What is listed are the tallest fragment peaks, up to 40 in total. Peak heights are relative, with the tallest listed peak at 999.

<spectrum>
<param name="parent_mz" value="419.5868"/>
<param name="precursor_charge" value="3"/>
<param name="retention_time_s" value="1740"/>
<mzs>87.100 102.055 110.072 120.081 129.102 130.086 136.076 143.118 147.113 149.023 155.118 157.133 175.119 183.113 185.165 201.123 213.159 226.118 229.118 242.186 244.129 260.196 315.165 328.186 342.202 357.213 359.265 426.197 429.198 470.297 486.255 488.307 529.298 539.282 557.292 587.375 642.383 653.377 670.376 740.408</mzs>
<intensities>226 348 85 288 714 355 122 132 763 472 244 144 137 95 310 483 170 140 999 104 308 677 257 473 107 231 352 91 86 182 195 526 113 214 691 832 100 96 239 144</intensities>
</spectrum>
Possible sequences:
  KDLEAIVEVLK (99%)
PTMs: none
Share of listed intensity explained: 79%
Protein: Aminotransferase (Cthe_0363, A3DCC2)
Taxon: Acetivibrio thermocellus
Order not shown by the fragments: K1-D2
Fragment matches:
| m/z | ion |
|---|---|
| 147.113 | y1 +K |
| 260.196 | y2 +L |
| 359.265 | y3 +V |
| 488.307 | y4 +E |
| 587.375 | y5 +V |
| 244.129 | b2 +KD |
| 357.213 | b3 +L |
| 486.255 | b4 +E |
| 557.292 | b5 +A |
| 670.376 | b6 +I |
| 129.102 | y1-18 |
| 130.086 | y1-17 |
| 242.186 | y2-18 |
| 470.297 | y4-18 |
| 226.118 | b2-18 |
| 539.282 | b5-18 |
| 529.298 | a5 |
| 642.383 | a6 |
| 185.165 | internal IV-28 |
| 201.123 | internal DL-28 |
| 213.159 | internal IV |
| 229.118 | internal DL |
| 328.186 | internal VEV |
| 342.202 | internal IVE |
| 429.198 | internal DLEA |
| 102.055 | imm. E |

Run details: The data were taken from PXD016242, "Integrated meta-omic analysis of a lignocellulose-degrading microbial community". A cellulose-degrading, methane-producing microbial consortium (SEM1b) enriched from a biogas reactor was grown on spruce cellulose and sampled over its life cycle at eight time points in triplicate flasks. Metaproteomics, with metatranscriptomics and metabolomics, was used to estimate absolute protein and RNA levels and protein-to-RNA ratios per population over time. The protease used was trypsin. Instrument used: Q Exactive. Fragmentation used: HCD.